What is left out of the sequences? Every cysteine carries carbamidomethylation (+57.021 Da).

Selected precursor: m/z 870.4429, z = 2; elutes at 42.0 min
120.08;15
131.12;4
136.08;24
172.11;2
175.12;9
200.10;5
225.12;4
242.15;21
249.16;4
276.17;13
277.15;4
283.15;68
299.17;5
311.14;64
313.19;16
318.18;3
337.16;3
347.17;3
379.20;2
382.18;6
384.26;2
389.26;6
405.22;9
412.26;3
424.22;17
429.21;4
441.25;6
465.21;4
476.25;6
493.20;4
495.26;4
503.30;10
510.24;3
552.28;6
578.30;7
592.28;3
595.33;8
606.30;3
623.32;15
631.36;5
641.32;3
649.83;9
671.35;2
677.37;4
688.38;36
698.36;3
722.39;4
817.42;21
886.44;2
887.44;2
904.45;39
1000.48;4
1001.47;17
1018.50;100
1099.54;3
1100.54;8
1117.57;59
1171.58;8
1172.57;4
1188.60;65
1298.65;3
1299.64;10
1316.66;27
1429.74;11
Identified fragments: immonium F at 120.08, immonium Y at 136.08, internal QA-CO at 172.11, y1+ at 175.12, internal QA at 200.10, internal LQ at 242.15, internal YL-CO at 249.16, y2+ at 276.17, internal YL at 277.15, a2+ at 283.15, internal QAV at 299.17, b2+ at 311.14, internal LQA at 313.19, y3+ at 389.26, internal YLQ at 405.22, internal LQAV at 412.26, b3+ at 424.22, internal YLQA at 476.25, y4+ at 503.30, b4+ at 552.28, a5+ at 595.33, b5+ at 623.32, y5+ at 631.36, y12-H2O++ at 649.83, y6-NH3+ at 671.35, y6+ at 688.38, b6+ at 722.39, y7+ at 817.42, y8-H2O+ at 886.44, y8-H2O+ M+1 at 887.44, y8+ at 904.45, y9-H2O+ at 1000.48, y9-NH3+ at 1001.47, y9+ at 1018.50, y10-H2O+ at 1099.54, y10-NH3+ at 1100.54, y10+ at 1117.57, y11-NH3+ at 1171.58, y11+ at 1188.60, y12-H2O+ at 1298.65, y12-NH3+ at 1299.64, y12+ at 1316.66, y13+ at 1429.74
Candidate peptides:
1. FYLQAVNSEGQNLTR (prob. 99%)
Formula: C76H118N22O25 | Calculated mass: 1738.8638 Da | Mass error: +4.3 ppm | Explained intensity: 91% | Cleavages seen: 13 of 14 | Source protein: Protein O-glucosyltransferase 3 (POGLUT3, Q7Z4H8) | Position in protein: 50-64 | Species: Homo sapiens | Observed mass: 1738.871 Da

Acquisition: Sample: Homo sapiens. Fragmented using HCD.